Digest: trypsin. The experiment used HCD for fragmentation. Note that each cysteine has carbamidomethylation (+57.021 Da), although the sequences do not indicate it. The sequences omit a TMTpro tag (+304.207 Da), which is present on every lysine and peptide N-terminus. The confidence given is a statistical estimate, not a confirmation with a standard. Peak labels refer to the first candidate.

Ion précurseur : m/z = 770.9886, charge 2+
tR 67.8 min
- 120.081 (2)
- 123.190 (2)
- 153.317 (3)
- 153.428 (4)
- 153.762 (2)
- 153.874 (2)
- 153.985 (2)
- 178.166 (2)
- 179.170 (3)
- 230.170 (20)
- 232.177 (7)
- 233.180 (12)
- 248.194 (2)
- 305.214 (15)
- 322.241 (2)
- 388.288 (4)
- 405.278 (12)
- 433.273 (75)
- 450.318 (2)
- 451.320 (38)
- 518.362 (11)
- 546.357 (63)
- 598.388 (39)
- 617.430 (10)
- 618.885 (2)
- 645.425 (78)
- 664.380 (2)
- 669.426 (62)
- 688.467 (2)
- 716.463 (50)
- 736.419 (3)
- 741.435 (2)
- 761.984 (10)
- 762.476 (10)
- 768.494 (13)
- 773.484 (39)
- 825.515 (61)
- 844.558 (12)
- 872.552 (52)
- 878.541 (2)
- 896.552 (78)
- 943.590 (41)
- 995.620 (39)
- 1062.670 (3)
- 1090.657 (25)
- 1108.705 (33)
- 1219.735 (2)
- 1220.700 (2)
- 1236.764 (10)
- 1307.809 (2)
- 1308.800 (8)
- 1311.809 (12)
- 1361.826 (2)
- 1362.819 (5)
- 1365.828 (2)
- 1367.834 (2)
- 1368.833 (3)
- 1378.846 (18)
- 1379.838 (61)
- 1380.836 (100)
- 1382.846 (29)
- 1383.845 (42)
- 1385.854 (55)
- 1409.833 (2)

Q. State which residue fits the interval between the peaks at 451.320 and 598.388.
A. For a gap of 147.068, the match is phenylalanine (F), with residue mass 147.068.

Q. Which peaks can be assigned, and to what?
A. y1 at 451.320, y2 at 598.388, y3 at 669.426, y4 at 768.494, y5 at 825.515, y6 at 896.552, y7 at 995.620, y8 at 1108.705, b1 at 433.273, b2 at 546.357, b3 at 645.425, b4 at 716.463, b5 at 773.484, b6 at 872.552, b7 at 943.590, b8 at 1090.657, a1 at 405.278, a2 at 518.362, a3 at 617.430, a4 at 688.467, a6 at 844.558, a8 at 1062.670, precursor-H2O^2+ at 761.984, precursor-NH3^2+ at 762.476, F immonium at 120.081, tag ion at 305.214

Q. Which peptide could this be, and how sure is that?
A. QLVAGVAFK
Estimated confidence: 0.99
Close rivals: none close

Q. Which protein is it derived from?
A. T-complex protein 1 subunit eta (Cct7, P80313), residues 209 to 217.

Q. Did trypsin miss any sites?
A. No missed sites.

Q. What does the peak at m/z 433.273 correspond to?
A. m/z 433.273 corresponds to b1, i.e. the first residue (Q), charge 1+.

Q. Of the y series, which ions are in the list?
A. y1, y2, y3, y4, y5, y6, y7 and y8.